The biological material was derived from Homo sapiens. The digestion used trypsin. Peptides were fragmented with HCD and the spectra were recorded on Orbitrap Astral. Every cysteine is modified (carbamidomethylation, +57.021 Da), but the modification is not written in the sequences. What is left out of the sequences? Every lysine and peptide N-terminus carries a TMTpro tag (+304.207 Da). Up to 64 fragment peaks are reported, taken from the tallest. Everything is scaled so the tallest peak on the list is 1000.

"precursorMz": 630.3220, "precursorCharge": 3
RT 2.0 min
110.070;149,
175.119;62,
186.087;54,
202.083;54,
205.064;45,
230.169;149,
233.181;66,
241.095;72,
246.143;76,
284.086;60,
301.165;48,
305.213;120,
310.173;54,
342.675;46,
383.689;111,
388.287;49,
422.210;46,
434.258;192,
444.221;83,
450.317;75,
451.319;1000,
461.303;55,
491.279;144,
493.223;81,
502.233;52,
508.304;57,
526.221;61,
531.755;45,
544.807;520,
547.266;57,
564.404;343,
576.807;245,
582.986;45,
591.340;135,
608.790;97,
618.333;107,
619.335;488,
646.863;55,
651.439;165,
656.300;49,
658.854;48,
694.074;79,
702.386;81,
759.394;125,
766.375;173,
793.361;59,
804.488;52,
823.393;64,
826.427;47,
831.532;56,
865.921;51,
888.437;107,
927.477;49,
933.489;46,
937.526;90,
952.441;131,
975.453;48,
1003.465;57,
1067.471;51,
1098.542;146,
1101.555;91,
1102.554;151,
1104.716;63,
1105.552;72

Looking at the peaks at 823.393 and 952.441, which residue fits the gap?
Spacing 129.048 -> glutamate (E), residue mass 129.043.

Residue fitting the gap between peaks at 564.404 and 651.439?
Difference 87.035, in line with serine (S) (residue mass 87.032).

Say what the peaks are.
y1 +K 451.319, y2 +I 564.404, y3 +S 651.439, y6 +DGN 937.526, b1 +E 434.258, b2 +G 491.279, b3 +Q 619.335, b4 +M[+15.9949] 766.375, b5 +G 823.393, b6 +E 952.441, b7 +D 1067.471, y5-H2O 804.488, b5-CH4SO 759.394, b6-CH4SO 888.437, b7-CH4SO 1003.465, a3 591.340, int. GQ 186.087, int. NS 202.083, int. M[+15.9949]G 205.064, whole tag 305.213

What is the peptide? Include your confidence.
EGQM[+15.9949]GEDGNSIK
Reliability: confident, 99%
Other candidates: none found

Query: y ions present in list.
y1, y2, y3 and y6.

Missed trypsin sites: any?
No missed sites.

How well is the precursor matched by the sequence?
Error in ppm: -2.7 (calculated m/z 630.3237).

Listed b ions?
b1, b2, b3, b4, b5, b6 and b7.